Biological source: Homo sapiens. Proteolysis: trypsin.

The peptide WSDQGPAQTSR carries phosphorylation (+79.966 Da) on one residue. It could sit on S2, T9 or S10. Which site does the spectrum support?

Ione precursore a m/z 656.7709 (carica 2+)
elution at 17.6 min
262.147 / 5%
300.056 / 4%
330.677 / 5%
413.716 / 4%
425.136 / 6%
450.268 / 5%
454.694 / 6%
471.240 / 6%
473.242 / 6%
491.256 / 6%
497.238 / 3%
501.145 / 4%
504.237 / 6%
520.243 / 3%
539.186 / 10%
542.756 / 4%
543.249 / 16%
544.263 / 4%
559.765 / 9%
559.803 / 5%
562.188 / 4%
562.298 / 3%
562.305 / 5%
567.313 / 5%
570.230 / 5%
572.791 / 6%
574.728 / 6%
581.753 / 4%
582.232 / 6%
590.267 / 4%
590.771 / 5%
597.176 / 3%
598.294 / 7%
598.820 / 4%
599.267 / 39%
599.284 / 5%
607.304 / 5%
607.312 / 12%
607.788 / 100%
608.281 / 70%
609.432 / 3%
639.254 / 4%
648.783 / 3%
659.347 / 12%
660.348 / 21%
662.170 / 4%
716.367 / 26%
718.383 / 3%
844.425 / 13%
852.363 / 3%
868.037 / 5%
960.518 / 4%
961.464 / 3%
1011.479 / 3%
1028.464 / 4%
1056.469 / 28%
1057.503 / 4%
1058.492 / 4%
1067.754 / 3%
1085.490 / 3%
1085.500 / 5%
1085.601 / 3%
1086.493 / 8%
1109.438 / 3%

The modification is on S2: WS[Phospho]DQGPAQTSR. Ion evidence (y6 at 659.347, y7 at 716.367 and y8 at 844.425) fits S2, not T9. Take y6 at 659.347, y7 at 716.367 and y8 at 844.425: this evidence fits S2 and not S10.

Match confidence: near certain, 99%
Peak identities:
473.242 → y4-H2O
491.256 → y4
562.298 → y5
659.347 → y6
716.367 → y7
844.425 → y8
852.363 → b8-H3PO4
1028.464 → y10-H3PO4